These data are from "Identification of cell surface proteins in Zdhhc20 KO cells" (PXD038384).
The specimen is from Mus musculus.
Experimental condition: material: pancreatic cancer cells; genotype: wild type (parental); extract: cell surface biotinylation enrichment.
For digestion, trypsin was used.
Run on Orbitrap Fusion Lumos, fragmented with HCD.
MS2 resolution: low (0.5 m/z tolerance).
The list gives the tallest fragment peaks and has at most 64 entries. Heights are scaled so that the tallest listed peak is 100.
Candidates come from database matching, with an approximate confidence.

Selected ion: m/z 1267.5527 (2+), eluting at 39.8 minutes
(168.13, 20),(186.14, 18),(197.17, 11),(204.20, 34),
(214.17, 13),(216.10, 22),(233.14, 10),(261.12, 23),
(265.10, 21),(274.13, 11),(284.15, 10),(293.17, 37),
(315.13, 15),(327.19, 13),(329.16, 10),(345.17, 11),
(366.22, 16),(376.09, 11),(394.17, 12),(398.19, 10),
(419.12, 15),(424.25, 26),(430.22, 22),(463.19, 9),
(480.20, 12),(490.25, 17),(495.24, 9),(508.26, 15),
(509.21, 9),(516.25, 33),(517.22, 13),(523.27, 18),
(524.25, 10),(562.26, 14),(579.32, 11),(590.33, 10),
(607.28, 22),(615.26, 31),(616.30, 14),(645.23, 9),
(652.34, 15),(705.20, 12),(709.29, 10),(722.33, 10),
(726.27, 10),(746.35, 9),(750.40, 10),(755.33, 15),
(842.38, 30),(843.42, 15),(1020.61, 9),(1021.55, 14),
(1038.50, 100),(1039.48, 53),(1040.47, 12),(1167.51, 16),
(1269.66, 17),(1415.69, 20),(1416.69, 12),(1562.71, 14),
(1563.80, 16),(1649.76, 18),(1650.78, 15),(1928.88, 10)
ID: YETNVDYSFFTEPVSCEVYNK (secure, 99%)
Mods: none | Taxon: Mus musculus
Fragment assignments: 261.12 is y2; 424.25 is y3; 523.27 is y4; 652.34 is y5; 755.33 is y6; 842.38 is y7; 1038.50 is y9; 1167.51 is y10; 1415.69 is y12; 1562.71 is y13; 1649.76 is y14; 293.17 is b2; 394.17 is b3; 508.26 is b4; 607.28 is b5; 722.33 is b6; 1021.55 is y9-17; 376.09 is b3-18; 490.25 is b4-18; 590.33 is b5-17; 705.20 is b6-17; 265.10 is a2; 366.22 is a3; 480.20 is a4; 579.32 is a5; 843.42 is y7 13C; 1039.48 is y9 13C; 1416.69 is y12 13C; 1563.80 is y13 13C; 1650.78 is y14 13C